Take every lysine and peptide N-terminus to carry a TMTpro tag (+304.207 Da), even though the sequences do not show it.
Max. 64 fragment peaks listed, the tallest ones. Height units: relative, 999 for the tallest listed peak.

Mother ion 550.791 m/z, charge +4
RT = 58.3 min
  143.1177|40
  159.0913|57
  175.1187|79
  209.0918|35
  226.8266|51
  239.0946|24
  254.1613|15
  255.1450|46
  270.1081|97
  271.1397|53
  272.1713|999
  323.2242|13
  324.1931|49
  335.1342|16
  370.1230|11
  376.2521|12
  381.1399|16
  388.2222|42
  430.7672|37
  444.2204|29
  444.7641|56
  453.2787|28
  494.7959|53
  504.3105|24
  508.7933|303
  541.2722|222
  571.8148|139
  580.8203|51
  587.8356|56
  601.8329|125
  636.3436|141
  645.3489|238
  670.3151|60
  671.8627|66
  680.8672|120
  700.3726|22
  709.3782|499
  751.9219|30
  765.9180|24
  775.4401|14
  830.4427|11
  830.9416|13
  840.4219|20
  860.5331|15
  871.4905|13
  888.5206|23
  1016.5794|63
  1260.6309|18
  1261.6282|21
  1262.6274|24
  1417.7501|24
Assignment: RADQIQWSAGIEPGDPR
Match probability: 95%
Modified residues: only the fixed ones | Elemental formula: C89[13C]7H151N27[15N]2O30 | Theoretical neutral mass: 2199.1357 Da | Cleavages seen: 13 of 16
Fragment assignments: 159.0913 immonium W, 175.1187 y1, 254.1613 y2-H2O, 255.1450 y2-NH3, 270.1081 internal PGD, 271.1397 y5(2+), 272.1713 y2, 324.1931 b3(2+), 388.2222 b4(2+), 444.2204 y4, 444.7641 b5(2+), 508.7933 b6(2+), 541.2722 y5, 601.8329 b7(2+), 636.3436 b8-H2O(2+), 645.3489 b8(2+), 670.3151 y6, 671.8627 b9-H2O(2+), 680.8672 b9(2+), 700.3726 b10-H2O(2+), 709.3782 b10(2+), 765.9180 b11(2+), 775.4401 b4, 830.4427 b12(2+), 830.9416 b12(2+)+i, 840.4219 y8, 871.4905 b5-NH3, 888.5206 b5, 1016.5794 b6, 1417.7501 b10

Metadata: The sample was digested using trypsin. MS used: Orbitrap Fusion Lumos.